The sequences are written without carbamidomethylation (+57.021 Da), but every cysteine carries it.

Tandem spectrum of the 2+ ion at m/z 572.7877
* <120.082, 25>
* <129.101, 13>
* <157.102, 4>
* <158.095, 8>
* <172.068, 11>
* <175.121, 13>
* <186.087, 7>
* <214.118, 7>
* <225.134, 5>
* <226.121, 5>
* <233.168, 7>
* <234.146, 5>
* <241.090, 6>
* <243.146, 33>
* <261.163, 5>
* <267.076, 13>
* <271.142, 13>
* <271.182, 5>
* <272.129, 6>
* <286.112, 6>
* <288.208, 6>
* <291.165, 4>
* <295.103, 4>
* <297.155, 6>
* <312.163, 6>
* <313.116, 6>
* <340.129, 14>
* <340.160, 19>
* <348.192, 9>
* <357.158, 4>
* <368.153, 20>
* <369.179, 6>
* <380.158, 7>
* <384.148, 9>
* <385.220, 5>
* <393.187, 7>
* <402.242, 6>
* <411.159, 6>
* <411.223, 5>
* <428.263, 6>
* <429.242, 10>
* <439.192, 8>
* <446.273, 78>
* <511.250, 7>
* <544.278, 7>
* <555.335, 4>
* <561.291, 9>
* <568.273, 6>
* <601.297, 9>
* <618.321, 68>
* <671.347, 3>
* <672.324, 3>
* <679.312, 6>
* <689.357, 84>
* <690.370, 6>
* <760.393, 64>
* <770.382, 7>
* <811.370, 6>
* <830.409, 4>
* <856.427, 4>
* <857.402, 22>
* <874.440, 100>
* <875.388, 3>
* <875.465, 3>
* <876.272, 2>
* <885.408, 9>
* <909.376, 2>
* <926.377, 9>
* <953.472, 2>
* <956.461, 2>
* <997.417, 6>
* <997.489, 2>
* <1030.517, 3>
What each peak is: y1 at 175.121 | y2 at 288.208 | y4 at 446.273 | y5 at 561.291 | y6 at 618.321 | y7 at 689.357 | y8 at 760.393 | y9 at 874.440 | y11 at 1030.517 | y12++ at 544.278 | b4 at 271.142 | y1-NH3 at 158.095 | y2-NH3 at 271.182 | y4-H2O at 428.263 | y4-NH3 at 429.242 | y6-NH3 at 601.297 | y7-H2O at 671.347 | y7-NH3 at 672.324 | y9-H2O at 856.427 | y9-NH3 at 857.402 | y10-NH3 at 956.461 | b5-NH3 at 368.153 | b6-NH3 at 439.192 | a4 at 243.146 | internal NA at 186.087 | internal VN at 214.118
Peptide call: GGGVNAAGDGTIR (confidence 0.99)
Intensity explained: 65%; From protein: Protein-glutamine gamma-glutamyltransferase K (TGM1, P22758); Residues: 114-126; Organism: Oryctolagus cuniculus; Order not fixed by the main ion series: G3-V4, G10-T11

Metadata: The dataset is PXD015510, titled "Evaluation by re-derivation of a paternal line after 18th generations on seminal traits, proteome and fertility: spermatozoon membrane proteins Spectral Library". The sample is from Oryctolagus cuniculus cuniculus. Sample conditions: strain: paternal line R; material: spermatozoa. Digest: trypsin. MS/MS acquired on TripleTOF 5600.